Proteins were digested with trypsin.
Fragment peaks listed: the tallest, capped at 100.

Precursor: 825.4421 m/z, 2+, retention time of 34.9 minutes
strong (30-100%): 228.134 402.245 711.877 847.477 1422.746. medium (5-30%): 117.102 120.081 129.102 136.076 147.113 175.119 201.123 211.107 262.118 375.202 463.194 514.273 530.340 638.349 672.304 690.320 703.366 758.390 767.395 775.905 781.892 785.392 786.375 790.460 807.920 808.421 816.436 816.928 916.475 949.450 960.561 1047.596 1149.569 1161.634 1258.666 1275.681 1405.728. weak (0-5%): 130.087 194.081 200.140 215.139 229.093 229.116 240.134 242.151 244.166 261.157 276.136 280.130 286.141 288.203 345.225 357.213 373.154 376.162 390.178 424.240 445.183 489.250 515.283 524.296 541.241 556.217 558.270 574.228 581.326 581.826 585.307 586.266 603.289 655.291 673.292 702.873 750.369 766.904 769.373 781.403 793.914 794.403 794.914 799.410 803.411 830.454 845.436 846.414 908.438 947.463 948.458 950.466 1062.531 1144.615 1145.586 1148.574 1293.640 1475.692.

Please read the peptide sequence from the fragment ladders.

Precursor m/z = 825.4421, charge = 2+, neutral mass = 1648.870 Da.

The y ladder begins at 19.018 (water plus a proton) and is read from the C-terminus:
y1 175.119: +156.101 = R
y2 288.203: +113.084 = L/I
y3 345.225: +57.022 = G
y4 402.245: +57.020 = G
y5 530.340: +128.095 = K
y7 790.460: +260.120 = maybe L/I + M(+15.99), or P + Y; order not shown
y8 847.477: +57.017 = G
y9 960.561: +113.084 = L/I
y10 1047.596: +87.035 = S
y11 1161.634: +114.038 = N
y12 1275.681: +114.047 = N
y13 1422.746: +147.065 = F
Going from the last y ion to the whole peptide (MH+): 227.13 = maybe A + R, or L/I + N, or Q + V; order not shown

Here is the b series, read from the N-terminus and starting from a proton (1.007):
b2 228.134: +227.127 = maybe A + R, or L/I + N, or Q + V; order not shown
b3 375.202: +147.068 = F
b4 489.250: +114.048 = N
b5 603.289: +114.039 = N
b6 690.320: +87.031 = S
b7 803.411: +113.091 = L/I

From these steps alone: <227.127>FNNSLG<260.120>KGGLR. Any L could be I.

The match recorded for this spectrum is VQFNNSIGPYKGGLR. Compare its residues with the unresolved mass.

- VQ: calculated 227.127, observed 227.127
- PY: calculated 260.116, observed 260.120
Calculated mass 1648.869 Da; observed 1648.870 Da.

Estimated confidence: secure, 99%
Fragment assignments: y1 at 175.119; y2 at 288.203; y3 at 345.225; y4 at 402.245; y5 at 530.340; y7 at 790.460; y8 at 847.477; y8^2+ at 424.240; y9 at 960.561; y10 at 1047.596; y10^2+ at 524.296; y11 at 1161.634; y11^2+ at 581.326; y12 at 1275.681; y12^2+ at 638.349; y13 at 1422.746; y13^2+ at 711.877; y14^2+ at 775.905; b2 at 228.134; b3 at 375.202; b4 at 489.250; b5 at 603.289; b6 at 690.320; b7 at 803.411; y8-NH3 at 830.454; y11-NH3 at 1144.615; y12-NH3 at 1258.666; y13-NH3 at 1405.728; y13-H2O^2+ at 702.873; y13-NH3^2+ at 703.366; y14-H2O^2+ at 766.904; y14-NH3^2+ at 767.395; b2-NH3 at 211.107; b5-NH3 at 586.266; b6-H2O at 672.304; b6-NH3 at 673.292; b7-H2O at 785.392; b7-NH3 at 786.375; a2 at 200.140; prec-H2O^2+ at 816.436; prec-NH3^2+ at 816.928; int. SI at 201.123; int. NN at 229.093; int. FN at 262.118; int. QF at 276.136; int. FNN at 376.162; int. QFN at 390.178; int. FNNS at 463.194; imm F at 120.081; imm Y at 136.076; y11^2+ iso1 at 581.826